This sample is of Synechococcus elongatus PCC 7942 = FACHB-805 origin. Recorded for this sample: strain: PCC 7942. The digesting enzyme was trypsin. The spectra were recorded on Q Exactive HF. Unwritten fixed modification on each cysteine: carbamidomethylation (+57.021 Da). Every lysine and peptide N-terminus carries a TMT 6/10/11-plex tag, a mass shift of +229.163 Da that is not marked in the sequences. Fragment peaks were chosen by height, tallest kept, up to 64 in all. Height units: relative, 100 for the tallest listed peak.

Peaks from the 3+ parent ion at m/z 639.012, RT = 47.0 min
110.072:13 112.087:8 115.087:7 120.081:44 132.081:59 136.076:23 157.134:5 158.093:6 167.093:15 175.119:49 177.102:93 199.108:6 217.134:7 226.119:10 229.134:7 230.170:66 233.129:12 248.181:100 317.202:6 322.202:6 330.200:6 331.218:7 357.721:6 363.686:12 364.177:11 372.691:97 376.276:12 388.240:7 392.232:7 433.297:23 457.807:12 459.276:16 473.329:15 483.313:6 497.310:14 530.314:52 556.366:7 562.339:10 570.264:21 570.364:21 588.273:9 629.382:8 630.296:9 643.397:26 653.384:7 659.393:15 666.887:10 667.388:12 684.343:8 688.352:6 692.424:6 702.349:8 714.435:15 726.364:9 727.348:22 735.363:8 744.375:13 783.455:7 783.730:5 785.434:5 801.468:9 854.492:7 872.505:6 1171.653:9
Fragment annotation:
mz,ion
112.087,imm. R-NH3
158.093,y1-NH3+
175.119,y1+
230.170,tag ion
317.202,b1+
363.686,y6-H2O++
364.177,y6-NH3++
372.691,y6++
388.240,b2+
459.276,b3+
530.314,b4+
570.264,int PSNRD
630.296,y5-NH3+
643.397,b5+
714.435,b6+
726.364,y6-H2O+
727.348,y6-NH3+
744.375,y6+
783.455,b7-H2O+
801.468,b7+
854.492,b8-H2O+
872.505,b8+
1171.653,b11+
Interpretation: SAAAIASALADPSNRDR
Match confidence: confident
Competing matches: none found
Modified residues: only the fixed ones; Elemental formula: C76[13C]4H136N25[15N]O28; Monoisotopic mass: 1914.0122 Da; Explained intensity: 42%; Bond coverage: 10 of 16; Source protein: D-alanine--D-alanine ligase (ddl, Q31KL4); Residues: 23-39; Order taken from the database: L9-D11, P12-D16